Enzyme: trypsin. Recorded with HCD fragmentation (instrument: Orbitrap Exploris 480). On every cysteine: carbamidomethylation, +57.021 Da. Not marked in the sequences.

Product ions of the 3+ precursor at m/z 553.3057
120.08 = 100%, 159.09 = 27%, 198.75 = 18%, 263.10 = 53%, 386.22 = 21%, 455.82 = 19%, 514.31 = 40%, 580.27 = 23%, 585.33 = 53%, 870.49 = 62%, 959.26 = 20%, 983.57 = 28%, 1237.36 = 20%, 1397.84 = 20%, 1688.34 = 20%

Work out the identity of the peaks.
y3 +PNR: 386.22
y4 +K: 514.31
y7 +IQD: 870.49
y8 +L: 983.57
y9++ +W: 585.33
b2 +FD: 263.10
imm(F): 120.08
imm(W): 159.09

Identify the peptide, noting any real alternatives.
FDLLWLIQDKPNR
Probability correct: 99%
Other candidates: none close

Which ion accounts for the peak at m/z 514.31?
m/z 514.31 represents y4, namely the last 4 residues (KPNR), charge 1+.